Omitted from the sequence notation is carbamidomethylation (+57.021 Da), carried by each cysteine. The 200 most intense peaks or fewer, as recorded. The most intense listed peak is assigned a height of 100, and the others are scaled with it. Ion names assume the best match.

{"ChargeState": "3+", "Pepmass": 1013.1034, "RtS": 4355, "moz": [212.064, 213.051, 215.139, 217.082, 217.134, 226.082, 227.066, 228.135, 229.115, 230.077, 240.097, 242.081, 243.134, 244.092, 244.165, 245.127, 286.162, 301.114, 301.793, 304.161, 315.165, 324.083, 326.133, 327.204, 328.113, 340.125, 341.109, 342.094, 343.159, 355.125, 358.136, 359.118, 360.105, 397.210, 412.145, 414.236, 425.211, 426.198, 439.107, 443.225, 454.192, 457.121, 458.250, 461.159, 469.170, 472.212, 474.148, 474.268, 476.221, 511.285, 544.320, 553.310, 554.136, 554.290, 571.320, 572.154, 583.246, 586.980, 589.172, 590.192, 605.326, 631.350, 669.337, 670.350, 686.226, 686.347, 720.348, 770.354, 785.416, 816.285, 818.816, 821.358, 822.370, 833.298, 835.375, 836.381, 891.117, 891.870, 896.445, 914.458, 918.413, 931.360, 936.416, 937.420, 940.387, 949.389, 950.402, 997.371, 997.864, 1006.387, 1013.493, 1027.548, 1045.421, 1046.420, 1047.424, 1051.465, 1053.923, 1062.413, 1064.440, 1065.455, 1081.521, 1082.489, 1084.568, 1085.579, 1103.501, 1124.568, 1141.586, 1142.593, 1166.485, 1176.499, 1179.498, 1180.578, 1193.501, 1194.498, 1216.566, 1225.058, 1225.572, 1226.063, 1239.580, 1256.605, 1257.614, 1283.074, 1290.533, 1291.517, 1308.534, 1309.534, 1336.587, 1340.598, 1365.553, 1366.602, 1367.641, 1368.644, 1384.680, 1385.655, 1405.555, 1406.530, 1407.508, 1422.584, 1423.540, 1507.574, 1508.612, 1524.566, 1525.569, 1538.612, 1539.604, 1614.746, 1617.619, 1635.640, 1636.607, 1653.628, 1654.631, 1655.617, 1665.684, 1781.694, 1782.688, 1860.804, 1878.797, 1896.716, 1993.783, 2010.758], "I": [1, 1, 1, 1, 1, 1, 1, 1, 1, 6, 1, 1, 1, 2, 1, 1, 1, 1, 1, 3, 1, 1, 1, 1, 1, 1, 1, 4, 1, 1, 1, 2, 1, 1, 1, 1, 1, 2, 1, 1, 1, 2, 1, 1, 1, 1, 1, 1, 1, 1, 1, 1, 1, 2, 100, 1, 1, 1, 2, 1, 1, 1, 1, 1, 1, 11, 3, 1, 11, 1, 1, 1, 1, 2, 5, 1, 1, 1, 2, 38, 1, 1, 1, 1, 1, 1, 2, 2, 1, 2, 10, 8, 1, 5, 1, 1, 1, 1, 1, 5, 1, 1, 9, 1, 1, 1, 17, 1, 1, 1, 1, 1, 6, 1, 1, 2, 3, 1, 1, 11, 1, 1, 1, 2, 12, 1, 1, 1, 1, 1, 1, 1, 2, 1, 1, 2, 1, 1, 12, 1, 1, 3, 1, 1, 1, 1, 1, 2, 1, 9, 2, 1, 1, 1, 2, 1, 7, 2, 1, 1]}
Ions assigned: 304.161 -> y2 +ER, 474.268 -> y4 +GI, 571.320 -> y5 +P, 286.162 -> y5++, 686.347 -> y6 +D, 785.416 -> y7 +V, 914.458 -> y8 +E, 1027.548 -> y9 +I, 1084.568 -> y10 +G, 1141.586 -> y11 +G, 1256.605 -> y12 +D, 1384.680 -> y13 +Q, 1614.746 -> y15 +TE, 1225.058 -> y22++, 230.077 -> b2 +DN, 359.118 -> b3 +E, 474.148 -> b4 +D, 589.172 -> b5 +D, 686.226 -> b6 +P, 833.298 -> b7 +F, 1046.420 -> b9 +GR, 1193.501 -> b10 +F, 1308.534 -> b11 +D, 1423.540 -> b12 +D, 1524.566 -> b13 +T, 1653.628 -> b14 +E, 1781.694 -> b15 +Q, 1896.716 -> b16 +D, 2010.758 -> b18 +GG, 1062.413 -> b19++ +I, 1176.499 -> b21++ +EV, 553.310 -> y5-H2O, 554.290 -> y5-NH3, 896.445 -> y8-H2O, 1124.568 -> y11-NH3, 1239.580 -> y12-NH3, 1367.641 -> y13-NH3, 1216.566 -> y22-NH3++, 212.064 -> b2-H2O, 213.051 -> b2-NH3, 341.109 -> b3-H2O, 342.094 -> b3-NH3, 457.121 -> b4-NH3, 572.154 -> b5-NH3, 1406.530 -> b12-NH3, 1507.574 -> b13-NH3, 1635.640 -> b14-H2O, 1636.607 -> b14-NH3, 818.816 -> b14-NH3++, 997.371 -> b18-NH3++, 1053.923 -> b19-NH3++, 215.139 -> IE-CO internal, 217.082 -> DT internal, 217.134 -> PF-CO internal, 226.082 -> NE-H2O internal, 228.135 -> GGI internal, 243.134 -> IE internal, 244.092 -> NE internal, 245.127 -> PF internal, 301.114 -> QDG internal, 328.113 -> DDP internal, 343.159 -> DGGI internal, 358.136 -> QDGG internal, 360.105 -> EDD internal, 397.210 -> PGIE internal, 458.250 -> PFGR internal, 720.348 -> PFGRFD internal, 1047.424 -> b9 iso1, 1085.579 -> y10 iso1, 1142.593 -> y11 iso1, 1194.498 -> b10 iso1, 1257.614 -> y12 iso1, 1309.534 -> b11 iso1, 1368.644 -> y13-NH3 iso1, 1525.569 -> b13 iso1, 1654.631 -> b14 iso1, 1782.688 -> b15 iso1
Potential peptides:
* DNEDDPFGRFDDTEQDGGIEVDPGIER, near certain
PTMs: none | Calculated mass: 3036.2857 Da | Precursor mass error: +0.9 ppm | Explained intensity: 80% | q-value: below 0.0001 | Taxon: Sordaria macrospora | Neutral mass: 3036.288 Da | Order not fixed by the main ion series: D1-N2, G8-R9, G24-I25, E26-R27

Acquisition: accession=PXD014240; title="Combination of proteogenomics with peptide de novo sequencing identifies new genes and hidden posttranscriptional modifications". Organism(s): Sordaria macrospora. Sample details: strain: R19027 (wild type); genotype: wild type; genome: PRJNA391581; material: mycelium; time: 7 days; medium: BMM liquid medium; method: trypsin digestion, pH 8. Proteins were cut into peptides with trypsin.